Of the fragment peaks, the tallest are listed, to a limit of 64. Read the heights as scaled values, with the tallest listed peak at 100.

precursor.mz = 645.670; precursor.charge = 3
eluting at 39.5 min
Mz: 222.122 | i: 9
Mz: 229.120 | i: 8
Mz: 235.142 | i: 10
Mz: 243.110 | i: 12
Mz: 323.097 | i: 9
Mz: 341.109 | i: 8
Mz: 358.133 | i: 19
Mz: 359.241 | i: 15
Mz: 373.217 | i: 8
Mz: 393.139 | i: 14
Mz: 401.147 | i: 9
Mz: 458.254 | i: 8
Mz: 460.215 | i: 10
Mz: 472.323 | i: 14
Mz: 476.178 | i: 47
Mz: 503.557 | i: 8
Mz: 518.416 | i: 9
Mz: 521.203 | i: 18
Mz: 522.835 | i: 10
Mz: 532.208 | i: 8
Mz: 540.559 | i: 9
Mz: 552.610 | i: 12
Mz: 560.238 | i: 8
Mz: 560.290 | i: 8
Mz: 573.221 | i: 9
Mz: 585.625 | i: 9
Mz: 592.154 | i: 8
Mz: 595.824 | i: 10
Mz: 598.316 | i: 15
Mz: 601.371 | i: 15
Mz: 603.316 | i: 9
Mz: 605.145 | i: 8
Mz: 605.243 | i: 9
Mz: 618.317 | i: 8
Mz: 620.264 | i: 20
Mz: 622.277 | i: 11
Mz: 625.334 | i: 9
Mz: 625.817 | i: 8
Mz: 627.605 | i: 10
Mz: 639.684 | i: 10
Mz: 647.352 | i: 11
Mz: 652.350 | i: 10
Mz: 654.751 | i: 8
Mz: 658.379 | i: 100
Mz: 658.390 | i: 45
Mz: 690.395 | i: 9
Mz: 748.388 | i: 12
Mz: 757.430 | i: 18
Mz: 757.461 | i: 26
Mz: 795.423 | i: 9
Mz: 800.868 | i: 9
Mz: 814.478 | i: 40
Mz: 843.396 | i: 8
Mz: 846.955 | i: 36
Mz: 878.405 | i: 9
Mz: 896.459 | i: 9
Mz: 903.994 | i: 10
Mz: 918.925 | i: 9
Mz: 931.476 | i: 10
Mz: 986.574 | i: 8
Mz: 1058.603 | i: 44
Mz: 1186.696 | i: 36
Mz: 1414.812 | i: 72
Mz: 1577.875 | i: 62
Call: GANDYVEKPFGVGELLAR (99%)
PTMs: none | Molecular formula: C87H135N23O27 | Explained intensity: 57% | Protein match: Two-component response regulator kdpE (kdpE, A0A0H3C8M3) | Protein positions: 98-115 | Stretches of unproven order: G1-N3, P9-F10, L16-R18
Marked peaks:
m/z 229.120: int(VE)
m/z 243.110: b3
m/z 341.109: b4-NH3
m/z 358.133: b4
m/z 359.241: y3
m/z 393.139: int(NDY)
m/z 472.323: y4
m/z 521.203: b5
m/z 601.371: y5
m/z 620.264: b6
m/z 658.379: y12^2+
m/z 658.390: y6
m/z 757.461: y7
m/z 814.478: y8
m/z 846.955: y15^2+
m/z 1058.603: y10
m/z 1186.696: y11
m/z 1414.812: y13
m/z 1577.875: y14

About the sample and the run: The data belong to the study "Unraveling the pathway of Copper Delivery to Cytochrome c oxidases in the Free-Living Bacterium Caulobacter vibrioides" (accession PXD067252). This sample is of Caulobacter vibrioides NA1000 origin. Experimental condition: strain: NA1000; material: whole cells. Proteins were subjected to digestion with trypsin. The instrument was timsTOF Pro.